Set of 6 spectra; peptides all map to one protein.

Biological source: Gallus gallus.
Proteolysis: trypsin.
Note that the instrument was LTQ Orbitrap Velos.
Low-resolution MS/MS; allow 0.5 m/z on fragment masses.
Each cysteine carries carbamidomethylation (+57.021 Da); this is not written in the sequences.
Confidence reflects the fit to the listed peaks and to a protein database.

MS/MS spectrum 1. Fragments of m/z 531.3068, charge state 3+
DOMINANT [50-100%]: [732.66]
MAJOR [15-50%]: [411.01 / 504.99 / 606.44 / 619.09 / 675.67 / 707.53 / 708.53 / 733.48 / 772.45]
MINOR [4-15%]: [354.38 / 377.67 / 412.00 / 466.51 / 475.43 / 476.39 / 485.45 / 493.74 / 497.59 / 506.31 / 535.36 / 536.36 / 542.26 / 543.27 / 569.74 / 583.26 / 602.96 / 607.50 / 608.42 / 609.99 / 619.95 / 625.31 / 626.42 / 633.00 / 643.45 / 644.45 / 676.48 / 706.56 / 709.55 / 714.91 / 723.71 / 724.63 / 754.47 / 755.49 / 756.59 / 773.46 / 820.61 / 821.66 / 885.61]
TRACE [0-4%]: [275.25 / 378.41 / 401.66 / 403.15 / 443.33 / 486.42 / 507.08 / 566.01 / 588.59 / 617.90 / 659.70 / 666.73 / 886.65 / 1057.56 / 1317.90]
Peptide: KNLADTELTAFLKK
Confidence: 0.99
Ion assignments: [(275.25, "y2 +KK"), (535.36, "y4 +FL"), (606.44, "y5 +A"), (707.53, "y6 +T"), (354.38, "y6^2+"), (820.61, "y7 +L"), (411.01, "y7^2+"), (475.43, "y8^2+ +E"), (619.09, "y11^2+ +ADT"), (675.67, "y12^2+ +L"), (732.66, "y13^2+ +N"), (542.26, "b5"), (643.45, "b6 +T"), (772.45, "b7 +E"), (885.61, "b8 +L"), (443.33, "b8^2+"), (493.74, "b9^2+ +T"), (1057.56, "b10 +A"), (602.96, "b11^2+ +F"), (1317.90, "b12 +L"), (609.99, "y11-H2O^2+"), (625.31, "b6-H2O"), (626.42, "b6-NH3"), (754.47, "b7-H2O"), (723.71, "b13^2+ or y13-H2O^2+"), (536.36, "y4 iso1"), (543.27, "b5 iso1"), (607.50, "y5 iso1"), (708.53, "y6 iso1"), (773.46, "b7 iso1"), (821.66, "y7 iso1"), (886.65, "b8 iso1")]

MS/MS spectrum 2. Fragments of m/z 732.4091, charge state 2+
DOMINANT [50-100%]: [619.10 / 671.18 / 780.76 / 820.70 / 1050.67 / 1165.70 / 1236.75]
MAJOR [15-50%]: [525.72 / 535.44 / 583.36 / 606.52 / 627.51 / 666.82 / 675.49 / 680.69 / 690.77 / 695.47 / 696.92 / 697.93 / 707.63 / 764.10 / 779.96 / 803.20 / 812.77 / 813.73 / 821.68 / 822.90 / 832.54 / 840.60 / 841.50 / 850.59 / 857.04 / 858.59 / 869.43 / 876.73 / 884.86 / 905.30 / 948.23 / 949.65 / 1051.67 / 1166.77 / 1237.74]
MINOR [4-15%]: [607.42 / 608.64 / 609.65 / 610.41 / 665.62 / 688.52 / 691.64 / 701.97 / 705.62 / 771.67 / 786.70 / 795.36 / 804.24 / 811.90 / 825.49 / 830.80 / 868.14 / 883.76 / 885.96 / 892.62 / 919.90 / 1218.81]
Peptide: NLADTELTAFLKK
Confidence: 0.99
Ion assignments: [(535.44, "y4"), (606.52, "y5 +A"), (707.63, "y6 +T"), (820.70, "y7 +L"), (949.65, "y8 +E"), (1050.67, "y9 +T"), (1165.70, "y10 +D"), (583.36, "y10^2+"), (1236.75, "y11 +A"), (619.10, "y11^2+"), (675.49, "y12^2+ +L"), (858.59, "b8"), (607.42, "y5 iso1"), (821.68, "y7 iso1"), (1051.67, "y9 iso1"), (1166.77, "y10 iso1"), (1237.74, "y11 iso1")]

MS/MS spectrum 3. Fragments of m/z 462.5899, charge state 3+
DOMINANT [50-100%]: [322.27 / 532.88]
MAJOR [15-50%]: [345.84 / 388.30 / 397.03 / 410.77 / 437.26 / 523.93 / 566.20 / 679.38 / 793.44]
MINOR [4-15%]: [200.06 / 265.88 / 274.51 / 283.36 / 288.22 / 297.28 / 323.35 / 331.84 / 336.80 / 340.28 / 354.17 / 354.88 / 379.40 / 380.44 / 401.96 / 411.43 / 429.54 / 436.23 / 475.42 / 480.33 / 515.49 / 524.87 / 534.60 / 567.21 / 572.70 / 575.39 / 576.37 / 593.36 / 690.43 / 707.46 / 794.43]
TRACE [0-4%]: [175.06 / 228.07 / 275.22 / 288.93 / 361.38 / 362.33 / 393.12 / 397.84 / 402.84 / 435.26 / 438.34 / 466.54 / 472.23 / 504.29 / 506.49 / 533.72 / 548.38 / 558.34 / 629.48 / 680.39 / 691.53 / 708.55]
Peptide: KIHTINIEDFR
Confidence: 0.99
Ion assignments: [(175.06, "y1 +R"), (322.27, "y2 +F"), (437.26, "y3 +D"), (566.20, "y4 +E"), (679.38, "y5 +I"), (340.28, "y5^2+"), (793.44, "y6 +N"), (504.29, "y8^2+ +TI"), (629.48, "y10^2+ +IH"), (379.40, "b3 +KIH"), (480.33, "b4 +T"), (593.36, "b5 +I"), (297.28, "b5^2+"), (707.46, "b6 +N"), (354.17, "b6^2+"), (410.77, "b7^2+ +I"), (274.51, "b7^3+"), (475.42, "b8^2+ +E"), (532.88, "b9^2+ +D"), (388.30, "y6-H2O^2+"), (575.39, "b5-H2O"), (401.96, "b7-H2O^2+"), (523.93, "b9-H2O^2+"), (438.34, "y3 iso1"), (567.21, "y4 iso1"), (680.39, "y5 iso1"), (708.55, "b6 iso1"), (794.43, "y6 iso1")]

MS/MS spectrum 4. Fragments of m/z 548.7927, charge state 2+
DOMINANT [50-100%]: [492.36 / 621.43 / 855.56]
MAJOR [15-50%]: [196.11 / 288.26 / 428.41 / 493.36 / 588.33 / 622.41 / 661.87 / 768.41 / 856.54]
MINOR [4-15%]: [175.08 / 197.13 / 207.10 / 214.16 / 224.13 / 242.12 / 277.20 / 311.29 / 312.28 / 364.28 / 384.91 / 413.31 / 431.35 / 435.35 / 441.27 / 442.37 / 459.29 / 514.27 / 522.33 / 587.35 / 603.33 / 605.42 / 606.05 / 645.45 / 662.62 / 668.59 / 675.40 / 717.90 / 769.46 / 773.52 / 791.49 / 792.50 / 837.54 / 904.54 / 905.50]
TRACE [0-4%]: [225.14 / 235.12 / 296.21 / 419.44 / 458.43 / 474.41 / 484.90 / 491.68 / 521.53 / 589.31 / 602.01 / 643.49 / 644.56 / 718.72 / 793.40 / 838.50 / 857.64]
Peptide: QLSFEGFIR
Confidence: 0.99
Ion assignments: [(288.26, "y2 +IR"), (435.35, "y3 +F"), (492.36, "y4 +G"), (621.43, "y5 +E"), (768.41, "y6 +F"), (384.91, "y6^2+"), (855.56, "y7 +S"), (428.41, "y7^2+"), (484.90, "y8^2+ +L"), (242.12, "b2 +QL"), (605.42, "b5 +SFE"), (603.33, "y5-H2O"), (837.54, "y7-H2O"), (224.13, "b2-H2O"), (459.29, "b4-NH3"), (587.35, "b5-H2O"), (588.33, "b5-NH3"), (645.45, "b6-NH3"), (791.49, "b7-H2O"), (792.50, "b7-NH3"), (904.54, "b8-H2O"), (905.50, "b8-NH3"), (214.16, "a2"), (493.36, "y4 iso1"), (589.31, "b5-NH3 iso1"), (622.41, "y5 iso1"), (769.46, "y6 iso1"), (793.40, "b7-NH3 iso1"), (856.54, "y7 iso1")]

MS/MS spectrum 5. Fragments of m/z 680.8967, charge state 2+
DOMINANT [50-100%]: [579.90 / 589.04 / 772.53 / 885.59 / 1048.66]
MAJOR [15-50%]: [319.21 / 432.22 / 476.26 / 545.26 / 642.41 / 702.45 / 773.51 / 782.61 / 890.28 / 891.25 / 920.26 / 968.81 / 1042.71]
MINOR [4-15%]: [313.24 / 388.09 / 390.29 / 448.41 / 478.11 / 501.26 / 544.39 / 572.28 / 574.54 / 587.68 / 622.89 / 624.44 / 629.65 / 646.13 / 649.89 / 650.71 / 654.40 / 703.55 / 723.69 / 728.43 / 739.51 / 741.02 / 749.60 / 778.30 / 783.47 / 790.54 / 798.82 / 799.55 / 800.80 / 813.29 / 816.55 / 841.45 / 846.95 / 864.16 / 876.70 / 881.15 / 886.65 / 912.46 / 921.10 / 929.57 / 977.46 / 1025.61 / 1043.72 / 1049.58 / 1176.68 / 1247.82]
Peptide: IAQYLLNILGDK
Confidence: 0.99
Ion assignments: [(319.21, "y3 +GDK"), (432.22, "y4 +L"), (545.26, "y5 +I"), (772.53, "y7 +LN"), (885.59, "y8 +L"), (1048.66, "y9 +Y"), (1176.68, "y10 +Q"), (589.04, "y10^2+"), (1247.82, "y11 +A"), (624.44, "y11^2+"), (313.24, "b3 +IAQ"), (476.26, "b4 +Y"), (702.45, "b6 +LL"), (816.55, "b7 +N"), (929.57, "b8 +I"), (1042.71, "b9 +L"), (642.41, "y6-NH3"), (579.90, "y10-H2O^2+"), (572.28, "b5-NH3"), (799.55, "b7-NH3"), (912.46, "b8-NH3"), (1025.61, "b9-NH3"), (448.41, "a4"), (703.55, "b6 iso1"), (773.51, "y7 iso1"), (886.65, "y8 iso1"), (1043.72, "b9 iso1"), (1049.58, "y9 iso1")]

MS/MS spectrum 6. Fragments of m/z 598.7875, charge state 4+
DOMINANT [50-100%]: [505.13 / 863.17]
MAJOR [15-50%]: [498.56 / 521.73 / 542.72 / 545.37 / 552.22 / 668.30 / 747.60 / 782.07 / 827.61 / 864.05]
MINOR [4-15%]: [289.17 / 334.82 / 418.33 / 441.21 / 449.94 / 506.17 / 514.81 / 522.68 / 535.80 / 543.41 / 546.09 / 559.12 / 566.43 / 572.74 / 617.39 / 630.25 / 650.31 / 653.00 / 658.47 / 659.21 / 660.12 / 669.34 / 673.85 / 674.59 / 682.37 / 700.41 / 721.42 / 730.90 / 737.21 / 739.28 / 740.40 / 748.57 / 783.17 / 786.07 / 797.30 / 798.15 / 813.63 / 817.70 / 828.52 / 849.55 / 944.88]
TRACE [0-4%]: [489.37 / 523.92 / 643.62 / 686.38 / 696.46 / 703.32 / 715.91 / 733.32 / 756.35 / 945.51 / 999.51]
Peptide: AIVHRNEFHEIFCAYSENR
Confidence: 0.99
Ion assignments: [(505.13, "y4"), (668.30, "y5 +Y"), (739.28, "y6 +A"), (617.39, "b10^2+"), (673.85, "b11^2+ +I"), (747.60, "b12^2+ +F"), (498.56, "b12^3+"), (827.61, "b13^2+ +C"), (552.22, "b13^3+"), (863.17, "b14^2+ +A"), (650.31, "y5-H2O"), (506.17, "y4 iso1"), (669.34, "y5 iso1"), (740.40, "y6 iso1")]

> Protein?
1-phosphatidylinositol 4,5-bisphosphate phosphodiesterase zeta-1 (PLCZ1, Q2VRL0).

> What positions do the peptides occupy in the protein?
KIHTINIEDFR (53-63), AIVHRNEFHEIFCAYSENR (68-86), KNLADTELTAFLKK (87-100), NLADTELTAFLKK (88-100), QLSFEGFIR (130-138), IAQYLLNILGDK (262-273).

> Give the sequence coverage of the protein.
The sequence coverage is 65 of 637 residues, equal to 10%.